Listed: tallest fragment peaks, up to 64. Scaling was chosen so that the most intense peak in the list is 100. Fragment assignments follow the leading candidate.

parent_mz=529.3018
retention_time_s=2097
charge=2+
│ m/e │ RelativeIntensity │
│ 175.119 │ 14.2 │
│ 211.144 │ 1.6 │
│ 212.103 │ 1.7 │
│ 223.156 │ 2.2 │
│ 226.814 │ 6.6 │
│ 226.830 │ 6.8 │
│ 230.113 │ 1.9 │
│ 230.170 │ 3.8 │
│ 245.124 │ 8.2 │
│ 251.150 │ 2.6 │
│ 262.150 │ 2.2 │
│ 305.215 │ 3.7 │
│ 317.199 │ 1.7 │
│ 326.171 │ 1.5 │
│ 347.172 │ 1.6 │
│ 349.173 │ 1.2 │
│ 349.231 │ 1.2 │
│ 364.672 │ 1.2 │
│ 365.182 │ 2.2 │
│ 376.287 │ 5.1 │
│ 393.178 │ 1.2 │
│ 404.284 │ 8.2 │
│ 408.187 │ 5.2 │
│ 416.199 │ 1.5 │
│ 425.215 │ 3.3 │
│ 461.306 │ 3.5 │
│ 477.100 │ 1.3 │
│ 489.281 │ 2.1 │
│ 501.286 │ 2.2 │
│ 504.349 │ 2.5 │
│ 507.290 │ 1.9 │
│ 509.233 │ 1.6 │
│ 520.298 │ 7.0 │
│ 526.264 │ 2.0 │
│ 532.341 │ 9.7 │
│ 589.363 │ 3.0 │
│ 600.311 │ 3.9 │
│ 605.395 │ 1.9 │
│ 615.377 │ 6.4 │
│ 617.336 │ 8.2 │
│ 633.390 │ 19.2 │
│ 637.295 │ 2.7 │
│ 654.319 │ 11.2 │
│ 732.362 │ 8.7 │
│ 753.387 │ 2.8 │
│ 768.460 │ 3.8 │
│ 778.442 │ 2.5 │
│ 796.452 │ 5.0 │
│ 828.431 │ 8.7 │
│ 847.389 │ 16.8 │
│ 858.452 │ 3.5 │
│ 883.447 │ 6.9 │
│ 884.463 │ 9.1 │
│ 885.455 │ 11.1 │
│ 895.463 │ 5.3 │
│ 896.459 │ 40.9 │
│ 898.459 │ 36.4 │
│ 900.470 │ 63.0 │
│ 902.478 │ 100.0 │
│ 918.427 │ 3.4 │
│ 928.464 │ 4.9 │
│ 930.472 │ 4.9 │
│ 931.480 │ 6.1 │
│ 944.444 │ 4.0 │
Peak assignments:
175.119: y1
212.103: GAT-H2O internal
230.113: GAT internal
245.124: y2-NH3
262.150: y2
305.215: whole tag
376.287: a1
393.178: GATY internal
404.284: b1
408.187: y3-NH3
425.215: y3
461.306: b2
504.349: a3
509.233: y4-NH3
520.298: parent-H2O(2+)
526.264: y4
532.341: b3
605.395: a4
615.377: b4-H2O
633.390: b4
637.295: y6-NH3
654.319: y6
768.460: a5
778.442: b5-H2O
796.452: b5
Proposed sequence: [+304.2071]-VGATYSR, 0.99
Modifications: a TMTpro tag on the N-terminus
Chemical formula: C40[13C]7H77N11[15N]2O14
Calculated mass: 1056.5888 Da
Precursor mass error: +0.2 ppm
Matched intensity: 25%
Bonds covered: 6 of 6
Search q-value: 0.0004
Measured neutral mass: 1056.589 Da
Order not fixed by the main ion series: none

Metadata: The digestion used trypsin. Spectra from Orbitrap Fusion Lumos.